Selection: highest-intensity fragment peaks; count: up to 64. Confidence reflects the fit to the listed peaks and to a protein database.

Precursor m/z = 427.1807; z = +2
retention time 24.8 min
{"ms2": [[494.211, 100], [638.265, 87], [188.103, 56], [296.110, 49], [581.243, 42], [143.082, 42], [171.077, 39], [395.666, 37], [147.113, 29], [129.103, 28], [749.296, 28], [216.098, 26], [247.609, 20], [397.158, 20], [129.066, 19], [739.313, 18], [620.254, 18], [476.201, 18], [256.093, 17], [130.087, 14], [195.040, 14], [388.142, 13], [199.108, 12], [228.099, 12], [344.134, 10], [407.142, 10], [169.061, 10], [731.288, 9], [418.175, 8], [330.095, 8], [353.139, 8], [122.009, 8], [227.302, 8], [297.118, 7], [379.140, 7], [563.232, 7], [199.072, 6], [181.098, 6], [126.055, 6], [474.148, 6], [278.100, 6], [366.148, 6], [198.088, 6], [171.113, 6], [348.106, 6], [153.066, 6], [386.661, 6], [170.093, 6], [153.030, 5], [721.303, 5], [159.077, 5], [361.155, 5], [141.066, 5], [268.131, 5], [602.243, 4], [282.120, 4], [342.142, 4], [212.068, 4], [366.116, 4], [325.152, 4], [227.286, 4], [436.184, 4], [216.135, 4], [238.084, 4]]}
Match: NTGSPTC[Methylthio]K - 99%
Modifications: methylthio (MMTS) blocking on C7
Calculated mass: 852.3470 Da
Precursor error: -0.1 ppm
Cleavages seen: 7 of 7
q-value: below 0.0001
From protein: Elongation factor 2 (LOS1, Q9ASR1)
Taxon: Arabidopsis thaliana
Measured neutral mass: 852.347 Da
Order taken from the database: none
Annotated peaks:
* 494.211 = y4+
* 638.265 = y6+
* 188.103 = a2+
* 296.110 = y2+
* 581.243 = y5+
* 147.113 = y1+
* 129.103 = y1-H2O+
* 216.098 = b2+
* 247.609 = y4++
* 397.158 = y3+
* 739.313 = y7+
* 620.254 = y6-H2O+
* 476.201 = y4-H2O+
* 256.093 = b3-NH3+
* 130.087 = y1-NH3+
* 199.108 = PT internal
* 418.175 = prec-H2O++
* 330.095 = PTC[Methylthio]-H2O internal
* 563.232 = y5-H2O+
* 199.072 = b2-NH3+
* 181.098 = PT-H2O internal
* 278.100 = y2-H2O+
* 198.088 = b2-H2O+
* 171.113 = PT-CO internal
* 348.106 = PTC[Methylthio] internal
* 721.303 = y7-H2O+
* 159.077 = TG internal
* 361.155 = y7-H2O++
* 141.066 = TG-H2O internal
* 282.120 = y5-H2O++
* 342.142 = b4-H2O+

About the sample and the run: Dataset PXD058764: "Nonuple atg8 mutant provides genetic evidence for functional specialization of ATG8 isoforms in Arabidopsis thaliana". The sample originates from Arabidopsis thaliana. Sample conditions: strain: Col-0; material: seedlings, 7-day-old; extract: streptavidin pull-down of biotinylated proteins, on-bead trypsin digest. Protease for the digest: trypsin. The instrument in this experiment was Orbitrap Exploris 480; ions were fragmented by HCD.